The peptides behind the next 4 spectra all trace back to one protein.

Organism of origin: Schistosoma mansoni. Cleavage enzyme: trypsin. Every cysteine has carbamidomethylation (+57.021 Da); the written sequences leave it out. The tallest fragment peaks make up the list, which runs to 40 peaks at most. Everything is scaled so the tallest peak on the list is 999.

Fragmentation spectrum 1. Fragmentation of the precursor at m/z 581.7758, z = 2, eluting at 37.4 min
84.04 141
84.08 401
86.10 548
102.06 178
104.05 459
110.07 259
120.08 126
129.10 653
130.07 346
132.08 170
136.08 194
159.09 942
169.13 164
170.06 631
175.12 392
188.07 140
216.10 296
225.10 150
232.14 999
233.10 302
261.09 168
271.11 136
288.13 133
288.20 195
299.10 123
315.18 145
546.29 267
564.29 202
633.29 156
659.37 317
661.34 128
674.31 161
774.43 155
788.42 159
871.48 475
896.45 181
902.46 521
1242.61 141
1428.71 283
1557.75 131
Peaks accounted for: 175.12 = y1 +R; 288.20 = y2 +I; 546.29 = y4 +EE; 659.37 = y5 +I; 788.42 = y6 +E; 902.46 = y7 +N; 261.09 = b2 +ME; 233.10 = a2; 84.04 = Imm-E-H2O; 86.10 = Imm-L/I; 102.06 = Imm-E; 104.05 = Imm-M
Hits:
  MENEIEEIR, probability 99%
Looks chimeric with: WESVDVTPRPTEDGR [z=3] - 232.14 = y2; 674.31 = y6; 1242.61 = y11; 1428.71 = y13; 1557.75 = y14

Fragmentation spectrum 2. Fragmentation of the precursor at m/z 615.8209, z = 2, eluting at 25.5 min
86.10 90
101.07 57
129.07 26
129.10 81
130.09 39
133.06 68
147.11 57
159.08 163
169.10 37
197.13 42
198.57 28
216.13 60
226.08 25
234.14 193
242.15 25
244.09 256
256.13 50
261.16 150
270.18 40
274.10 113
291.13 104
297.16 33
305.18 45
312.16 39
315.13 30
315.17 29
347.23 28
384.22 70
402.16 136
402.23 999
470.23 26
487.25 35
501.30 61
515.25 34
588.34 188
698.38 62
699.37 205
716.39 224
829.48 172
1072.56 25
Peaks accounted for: 147.11 = y1 +K; 234.14 = y2 +S; 305.18 = y3 +A; 402.23 = y4 +P; 501.30 = y5 +V; 588.34 = y6 +S; 716.39 = y7 +Q; 829.48 = y8 +I; 1072.56 = y10 +DQ; 159.08 = b2 +SA; 274.10 = b3 +D; 402.16 = b4 +Q; 515.25 = b5 +I; 129.10 = y1-H2O; 130.09 = y1-NH3; 216.13 = y2-H2O; 384.22 = y4-H2O; 698.38 = y7-H2O; 699.37 = y7-NH3; 487.25 = a5; 169.10 = int(PA); 197.13 = int(VP); 242.15 = int(QI); 244.09 = int(DQ); 256.13 = int(PAS); 297.16 = int(QSV-H2O); 315.13 = int(ADQ); 315.17 = int(QSV); 86.10 = Imm-L/I; 101.07 = Imm-Q
Hits:
  SADQIQSVPASK, probability 99%

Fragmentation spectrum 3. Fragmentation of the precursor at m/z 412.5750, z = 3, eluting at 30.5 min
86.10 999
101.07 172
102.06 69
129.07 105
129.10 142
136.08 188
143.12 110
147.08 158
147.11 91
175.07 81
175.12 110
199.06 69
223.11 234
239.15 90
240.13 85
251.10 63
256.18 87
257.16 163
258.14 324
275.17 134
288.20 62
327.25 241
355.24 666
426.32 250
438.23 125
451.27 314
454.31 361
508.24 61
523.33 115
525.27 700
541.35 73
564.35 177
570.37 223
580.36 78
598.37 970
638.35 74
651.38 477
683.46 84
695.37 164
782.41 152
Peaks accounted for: 147.11 = y1 +K; 275.17 = y2 +Q; 438.23 = y3 +Y; 525.27 = y4 +S; 638.35 = y5 +I; 695.37 = y6 +G; 782.41 = y7 +S; 256.18 = b2 +RV; 355.24 = b3 +V; 454.31 = b4 +V; 541.35 = b5 +S; 598.37 = b6 +G; 129.10 = y1-H2O; 257.16 = y2-H2O; 258.14 = y2-NH3; 508.24 = y4-NH3; 239.15 = b2-NH3; 523.33 = b5-H2O; 580.36 = b6-H2O; 327.25 = a3; 426.32 = a4; 570.37 = a6; 223.11 = int(SY-CO); 251.10 = int(SY); 86.10 = Imm-L/I; 101.07 = Imm-Q; 136.08 = Imm-Y
Hits:
  RVVVSGISYQK, probability 99%

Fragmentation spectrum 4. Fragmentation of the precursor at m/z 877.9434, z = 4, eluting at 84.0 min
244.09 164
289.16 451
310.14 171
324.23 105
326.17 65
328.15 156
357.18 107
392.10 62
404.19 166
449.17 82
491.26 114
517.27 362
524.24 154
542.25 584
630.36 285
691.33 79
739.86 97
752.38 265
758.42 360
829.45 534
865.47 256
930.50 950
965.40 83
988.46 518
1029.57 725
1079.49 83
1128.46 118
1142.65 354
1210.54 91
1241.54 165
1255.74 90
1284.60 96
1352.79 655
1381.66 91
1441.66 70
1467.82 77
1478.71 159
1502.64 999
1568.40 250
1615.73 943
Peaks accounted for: 289.16 = y2 +NR; 404.19 = y3 +D; 517.27 = y4 +I; 630.36 = y5 +L; 758.42 = y6 +Q; 829.45 = y7 +A; 930.50 = y8 +T; 1029.57 = y9 +V; 1142.65 = y10 +L; 1255.74 = y11 +L; 1352.79 = y12 +P; 1467.82 = y13 +D; 1210.54 = b11; 1502.64 = b13 +YE; 1615.73 = b14 +I; 244.09 = b3-H2O; 357.18 = b4-H2O; 310.14 = int(PET-H2O); 324.23 = int(PLL); 326.17 = int(DPL); 328.15 = int(PET); 542.25 = int(PETVD)
Hits:
  SSSLYAEFTHSYEIPETVDPLLVTAQLIDNR, probability 99%

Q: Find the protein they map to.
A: Major egg antigen (A0A5K4F2D7).

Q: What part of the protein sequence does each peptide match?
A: MENEIEEIR (106-114), SADQIQSVPASK (241-252), RVVVSGISYQK (297-307), SSSLYAEFTHSYEIPETVDPLLVTAQLIDNR (316-346).

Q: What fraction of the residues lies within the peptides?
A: 63 of 364 residues (17%).